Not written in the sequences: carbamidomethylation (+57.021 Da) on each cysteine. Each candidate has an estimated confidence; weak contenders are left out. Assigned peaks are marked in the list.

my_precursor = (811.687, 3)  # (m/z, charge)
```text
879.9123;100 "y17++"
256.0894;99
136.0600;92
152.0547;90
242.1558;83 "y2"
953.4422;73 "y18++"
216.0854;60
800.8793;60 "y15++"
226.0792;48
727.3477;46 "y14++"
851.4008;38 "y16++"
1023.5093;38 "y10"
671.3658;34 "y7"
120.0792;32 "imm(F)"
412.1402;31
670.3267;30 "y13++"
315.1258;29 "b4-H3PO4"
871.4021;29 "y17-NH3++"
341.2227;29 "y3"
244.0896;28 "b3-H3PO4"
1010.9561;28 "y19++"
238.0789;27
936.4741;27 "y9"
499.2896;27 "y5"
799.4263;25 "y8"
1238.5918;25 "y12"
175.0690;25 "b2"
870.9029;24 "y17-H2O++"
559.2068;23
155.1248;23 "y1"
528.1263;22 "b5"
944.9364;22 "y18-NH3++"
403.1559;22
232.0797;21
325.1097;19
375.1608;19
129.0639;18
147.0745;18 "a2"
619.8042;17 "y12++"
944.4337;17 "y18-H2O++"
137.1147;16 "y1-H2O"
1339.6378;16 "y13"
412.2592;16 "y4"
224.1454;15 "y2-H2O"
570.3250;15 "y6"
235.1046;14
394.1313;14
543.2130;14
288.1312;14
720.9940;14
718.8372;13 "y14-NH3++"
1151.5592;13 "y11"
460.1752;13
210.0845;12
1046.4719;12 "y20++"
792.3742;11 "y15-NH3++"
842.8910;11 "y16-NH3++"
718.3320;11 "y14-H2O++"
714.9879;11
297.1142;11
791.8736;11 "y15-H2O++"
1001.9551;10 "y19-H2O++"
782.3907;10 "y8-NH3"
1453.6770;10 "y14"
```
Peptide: SSS(+79.97)ADFGTFNTSQSHQTASAVSK(+8.01)
Reliability: more likely than not, 75%
Lower-ranked matches: SS(+79.97)SADFGTFNTSQSHQTASAVSK(+8.01), less likely, 15%; S(+79.97)SSADFGTFNTSQSHQTASAVSK(+8.01), less likely, 10%
From protein: Arf-GAP domain and FG repeat-containing protein 1 (AGFG1, P52594)
Protein positions: 291-313
Organism: Homo sapiens
Observed mass: 2432.039 Da

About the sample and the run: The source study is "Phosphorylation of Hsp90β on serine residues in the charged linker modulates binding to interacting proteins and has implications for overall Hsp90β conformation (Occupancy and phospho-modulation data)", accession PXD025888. Derived from Homo sapiens. Data acquired on Orbitrap Fusion.